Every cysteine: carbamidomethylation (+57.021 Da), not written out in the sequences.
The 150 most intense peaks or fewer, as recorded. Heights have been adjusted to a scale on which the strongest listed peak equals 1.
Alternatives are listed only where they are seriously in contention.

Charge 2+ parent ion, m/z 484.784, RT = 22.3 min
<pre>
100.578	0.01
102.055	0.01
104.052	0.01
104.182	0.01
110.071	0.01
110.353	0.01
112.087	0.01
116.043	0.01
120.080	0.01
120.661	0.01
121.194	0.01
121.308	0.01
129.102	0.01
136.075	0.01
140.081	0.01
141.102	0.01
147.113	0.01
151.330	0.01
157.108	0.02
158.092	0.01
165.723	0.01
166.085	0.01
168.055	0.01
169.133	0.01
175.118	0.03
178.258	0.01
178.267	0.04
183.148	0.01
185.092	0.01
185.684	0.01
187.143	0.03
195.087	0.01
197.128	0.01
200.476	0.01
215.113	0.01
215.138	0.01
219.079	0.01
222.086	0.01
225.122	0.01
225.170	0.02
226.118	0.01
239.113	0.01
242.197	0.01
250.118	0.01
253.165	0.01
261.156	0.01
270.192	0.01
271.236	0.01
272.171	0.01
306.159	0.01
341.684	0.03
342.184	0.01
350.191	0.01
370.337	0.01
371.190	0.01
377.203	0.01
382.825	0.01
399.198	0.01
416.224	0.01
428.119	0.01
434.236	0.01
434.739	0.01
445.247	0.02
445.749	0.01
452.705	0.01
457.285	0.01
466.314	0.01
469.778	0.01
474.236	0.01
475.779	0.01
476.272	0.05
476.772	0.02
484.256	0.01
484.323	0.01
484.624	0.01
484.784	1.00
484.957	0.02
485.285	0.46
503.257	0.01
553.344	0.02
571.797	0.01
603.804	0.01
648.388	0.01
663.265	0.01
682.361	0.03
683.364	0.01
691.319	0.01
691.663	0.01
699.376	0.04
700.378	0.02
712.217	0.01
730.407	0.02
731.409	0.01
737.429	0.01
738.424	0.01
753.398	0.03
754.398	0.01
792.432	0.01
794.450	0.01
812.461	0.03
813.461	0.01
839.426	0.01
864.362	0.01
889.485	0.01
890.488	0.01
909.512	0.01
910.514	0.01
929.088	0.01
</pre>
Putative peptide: RLPVSPSGR - 99%
Formula: C41H73N15O12
Explained intensity: 72%
Cleavages seen: 6 of 8
Protein: Ankyrin 2 (ANK2, A0A2I3MZ30)
Location: 1944-1952
Residues whose order the peaks leave open: P3-V4, P6-S7
Fragment matches: 112.087 [imm R-NH3]; 157.108 [y1-H2O]; 158.092 [y1-NH3]; 175.118 [y1]; 215.113 [y2-NH3]; 242.197 [a2]; 253.165 [b2-NH3]; 270.192 [b2]; 350.191 [y7^2]; 371.190 [VSPS internal]; 399.198 [y4-NH3]; 416.224 [y4]; 466.314 [b4]; 475.779 [precursor-H2O^2]; 476.272 [precursor-NH3^2]; 476.772 [precursor-NH3^2 13C]; 484.784 [precursor^2]; 485.285 [precursor^2 13C]; 503.257 [y5]; 553.344 [b5]; 699.376 [y7]; 700.378 [y7 13C]; 737.429 [b7]; 794.450 [b8]; 812.461 [y8]; 813.461 [y8 13C]

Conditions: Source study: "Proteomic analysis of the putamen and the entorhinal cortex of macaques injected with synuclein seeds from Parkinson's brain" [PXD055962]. Putamen and entorhinal cortex patches lysed in RIPA; 5 µg protein short SDS-PAGE, in-gel trypsin digestion, peptide extraction; label-free LC-MS/MS on Orbitrap Fusion Lumos. Sample details: organism: Papio (baboon). The protein sample was treated with trypsin for digestion. The fragmentation method was HCD, and the measurements were made on Orbitrap Fusion Lumos.